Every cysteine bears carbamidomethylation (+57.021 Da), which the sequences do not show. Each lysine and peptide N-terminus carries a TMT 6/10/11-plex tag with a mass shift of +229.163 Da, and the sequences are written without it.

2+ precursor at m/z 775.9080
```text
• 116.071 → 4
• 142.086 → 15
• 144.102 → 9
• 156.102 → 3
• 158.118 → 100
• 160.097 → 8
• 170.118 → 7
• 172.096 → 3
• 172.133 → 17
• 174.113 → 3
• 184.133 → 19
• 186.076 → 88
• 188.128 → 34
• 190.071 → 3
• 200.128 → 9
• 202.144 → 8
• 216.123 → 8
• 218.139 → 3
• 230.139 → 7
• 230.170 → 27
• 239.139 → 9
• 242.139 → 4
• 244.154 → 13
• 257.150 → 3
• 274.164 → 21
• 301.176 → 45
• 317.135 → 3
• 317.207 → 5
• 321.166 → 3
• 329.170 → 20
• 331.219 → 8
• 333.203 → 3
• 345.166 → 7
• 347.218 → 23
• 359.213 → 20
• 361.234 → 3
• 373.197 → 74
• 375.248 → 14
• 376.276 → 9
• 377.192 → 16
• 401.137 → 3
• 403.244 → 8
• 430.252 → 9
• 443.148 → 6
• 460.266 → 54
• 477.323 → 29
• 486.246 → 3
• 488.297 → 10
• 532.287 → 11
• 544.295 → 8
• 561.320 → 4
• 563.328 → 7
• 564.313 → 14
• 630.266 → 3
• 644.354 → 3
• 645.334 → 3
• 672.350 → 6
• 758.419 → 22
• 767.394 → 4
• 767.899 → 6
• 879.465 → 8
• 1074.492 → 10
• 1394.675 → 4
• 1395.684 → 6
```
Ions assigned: 230.170 [whole tag] | 331.219 [a1] | 359.213 [b1] | 376.276 [y1] | 430.252 [b2] | 477.323 [y2] | 544.295 [b3] | 644.354 [a4] | 672.350 [b4] | 767.394 [p-NH3++] | 767.899 [p-NH3++ M+1] | 879.465 [y6] | 1074.492 [b8]
Best candidate: EANQGTEDTK, good
Elemental formula: C58[13C]8H109N15[15N]2O25
Error: +1.6 ppm
Bonds covered: 6 of 9
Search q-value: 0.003
Protein match: Kelch-like protein 40 (Klhl40, Q9D783)
Residues: 284-293
Taxon: Mus musculus
Order not shown by the fragments: G5-D8

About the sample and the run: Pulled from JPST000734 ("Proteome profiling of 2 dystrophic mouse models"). The analysed material came from Mus musculus. Muscle cryosections lysed in SDS, filter-aided digestion with trypsin, TMT10plex labelling, IPG-IEF pH 3.7-4.9 peptide fractionation; nanoLC C18 with DMSO/formic acid gradient, Q Exactive data-dependent top-5 HCD. Sample details: strain: C57BL/6 background; material: tibialis anterior muscle; health: mixed: healthy and Duchenne muscular dystrophy models; time: 80 weeks of age; multiplexed genotypes: wild type, mdx, mdx52 (3 mice each); fraction: IEF fraction 25. Proteins were digested with trypsin. MS/MS on Q Exactive, fragmentation by HCD.